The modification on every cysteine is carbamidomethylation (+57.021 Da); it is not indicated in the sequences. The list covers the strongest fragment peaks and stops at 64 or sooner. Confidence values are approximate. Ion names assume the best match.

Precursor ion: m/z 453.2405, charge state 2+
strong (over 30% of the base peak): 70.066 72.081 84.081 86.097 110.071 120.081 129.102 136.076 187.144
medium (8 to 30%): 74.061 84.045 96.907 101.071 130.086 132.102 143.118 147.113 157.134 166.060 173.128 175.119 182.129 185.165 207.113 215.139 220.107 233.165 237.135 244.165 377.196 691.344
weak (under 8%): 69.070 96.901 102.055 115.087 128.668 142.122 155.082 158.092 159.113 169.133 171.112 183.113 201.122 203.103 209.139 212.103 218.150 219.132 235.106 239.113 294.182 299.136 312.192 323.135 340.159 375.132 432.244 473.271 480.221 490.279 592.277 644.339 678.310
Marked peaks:
mz,ion
147.113,y1+
218.150,y2+
432.244,y4+
592.277,y5+
691.344,y6+
215.139,b2+
129.102,y1-H2O+
130.086,y1-NH3+
201.122,y2-NH3+
74.061,a1+
187.144,a2+
375.132,internal VCD
72.081,immonium V
84.081,immonium K-NH3
86.097,immonium L/I
Peptide call: TIVCDVAK
Confidence in the match: very strong
Lower-ranked matches: n/a
Theoretical neutral mass: 904.4688 Da
Precursor mass error: -2.6 ppm

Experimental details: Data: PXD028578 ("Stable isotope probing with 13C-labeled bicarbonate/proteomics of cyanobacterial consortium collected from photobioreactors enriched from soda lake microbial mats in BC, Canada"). Experimental condition: organism: cyanobacterial consortium (Candidatus Phormidium alkaliphilum with heterotrophic bacteria); material: cell pellet; treatment: 13C-bicarbonate (2% 13C); setting: stirred photobioreactor, 16:8 h light:dark. The protein sample was treated with trypsin for digestion. Precursors were fragmented using HCD; instrument: Q Exactive.